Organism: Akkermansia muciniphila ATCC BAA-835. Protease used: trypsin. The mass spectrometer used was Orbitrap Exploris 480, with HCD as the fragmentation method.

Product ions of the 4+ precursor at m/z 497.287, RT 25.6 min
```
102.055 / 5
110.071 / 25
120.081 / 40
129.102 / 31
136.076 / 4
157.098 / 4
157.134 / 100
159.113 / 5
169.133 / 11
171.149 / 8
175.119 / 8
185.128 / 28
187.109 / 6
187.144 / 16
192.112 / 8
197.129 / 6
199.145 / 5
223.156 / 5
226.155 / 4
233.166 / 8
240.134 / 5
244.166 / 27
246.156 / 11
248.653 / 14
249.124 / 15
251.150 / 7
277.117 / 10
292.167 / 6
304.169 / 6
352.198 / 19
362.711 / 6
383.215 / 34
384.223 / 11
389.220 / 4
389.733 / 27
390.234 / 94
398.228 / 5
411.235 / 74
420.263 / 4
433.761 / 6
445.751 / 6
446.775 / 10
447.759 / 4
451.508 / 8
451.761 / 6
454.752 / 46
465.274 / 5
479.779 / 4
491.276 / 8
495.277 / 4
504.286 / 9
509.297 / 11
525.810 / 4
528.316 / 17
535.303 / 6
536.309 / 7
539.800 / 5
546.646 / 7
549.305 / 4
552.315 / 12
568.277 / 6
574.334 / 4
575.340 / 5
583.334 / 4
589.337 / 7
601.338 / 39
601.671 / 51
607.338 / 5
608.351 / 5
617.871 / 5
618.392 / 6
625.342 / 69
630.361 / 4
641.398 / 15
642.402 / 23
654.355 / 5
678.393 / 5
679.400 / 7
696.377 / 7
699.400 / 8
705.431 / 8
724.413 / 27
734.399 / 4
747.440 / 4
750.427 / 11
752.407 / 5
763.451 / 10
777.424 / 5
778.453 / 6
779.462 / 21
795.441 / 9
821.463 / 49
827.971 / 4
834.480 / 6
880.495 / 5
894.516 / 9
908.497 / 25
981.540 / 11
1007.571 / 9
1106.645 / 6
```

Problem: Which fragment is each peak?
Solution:
102.055 immonium E
110.071 immonium H
120.081 immonium F
136.076 immonium Y
157.134 a2+
159.113 VS-CO internal
169.133 PV-CO internal
171.149 VV-CO internal
175.119 y1+
185.128 b2+
187.109 VS internal
192.112 y3++
197.129 PV internal
199.145 VV internal
223.156 LH-CO internal
246.156 y2+
248.653 y4++
249.124 FE-CO internal
251.150 LH internal
277.117 FE internal
292.167 KY internal
304.169 y5-H2O++
362.711 y6++
383.215 y3+
411.235 y7++
420.263 KYK internal
445.751 y8-H2O++
454.752 y8++
495.277 y9-H2O++
504.286 y9++
509.297 y13+++
535.303 b14+++
549.305 EKYK internal
552.315 y14+++
568.277 FEKY internal
574.334 b10-H2O++
583.334 b10++
589.337 b5+
601.338 y15+++
601.671 y15+++ isotope
607.338 y5-H2O+
617.871 y11++
625.342 y5+
699.400 y12++
724.413 y6+
752.407 b6+
763.451 y13++
821.463 y7+
827.971 y14++
880.495 b7+
908.497 y8+
1007.571 y9+
1106.645 y10+

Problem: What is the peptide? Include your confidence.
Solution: ALFEKYKVVSPVELHAR (99%)